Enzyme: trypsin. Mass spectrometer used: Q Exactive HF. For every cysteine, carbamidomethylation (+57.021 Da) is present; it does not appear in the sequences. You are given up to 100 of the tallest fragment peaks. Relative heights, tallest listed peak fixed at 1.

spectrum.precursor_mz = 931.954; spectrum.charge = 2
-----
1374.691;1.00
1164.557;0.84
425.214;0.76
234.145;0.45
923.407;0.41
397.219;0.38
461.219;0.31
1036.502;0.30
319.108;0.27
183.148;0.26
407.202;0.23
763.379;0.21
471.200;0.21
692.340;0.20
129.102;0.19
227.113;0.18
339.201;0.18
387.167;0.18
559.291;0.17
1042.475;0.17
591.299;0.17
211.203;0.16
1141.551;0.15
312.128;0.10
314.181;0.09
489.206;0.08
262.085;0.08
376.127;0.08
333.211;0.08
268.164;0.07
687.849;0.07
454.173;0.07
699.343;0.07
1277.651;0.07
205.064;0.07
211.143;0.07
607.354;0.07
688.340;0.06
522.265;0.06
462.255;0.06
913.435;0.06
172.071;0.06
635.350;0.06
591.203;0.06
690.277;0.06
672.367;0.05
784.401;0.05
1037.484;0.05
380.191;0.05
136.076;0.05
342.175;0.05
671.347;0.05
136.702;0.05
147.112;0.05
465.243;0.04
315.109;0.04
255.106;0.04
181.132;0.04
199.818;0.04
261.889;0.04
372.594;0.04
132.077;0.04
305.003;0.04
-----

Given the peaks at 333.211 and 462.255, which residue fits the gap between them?
The step is 129.044; glutamate (E) has residue mass 129.043 and matches it.

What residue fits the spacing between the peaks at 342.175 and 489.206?
It works out to 147.031, which fits methionine (M) with oxidation (residue mass 147.035).

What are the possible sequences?
- GLGGGM[+15.9949]PIGAICATEEVSK - firm

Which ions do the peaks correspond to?
129.102 y1-H2O; 147.112 y1; 172.071 internal GGG; 183.148 internal PI-CO; 205.064 internal GM[+15.9949]; 211.143 internal PI; 234.145 y2; 262.085 internal GGM[+15.9949]; 268.164 internal PIG; 314.181 a5; 319.108 internal GGGM[+15.9949]; 333.211 y3; 339.201 internal PIGA; 342.175 b5; 425.214 b6-CH4SO; 461.219 a6; 462.255 y4; 471.200 b6-H2O; 489.206 b6; 522.265 b7-CH4SO; 591.299 y5; 635.350 b8-CH4SO; 687.849 y13++; 692.340 y6; 699.343 b8; 763.379 y7; 923.407 y8; 1036.502 y9; 1164.557 y11; 1277.651 y12; 1374.691 y13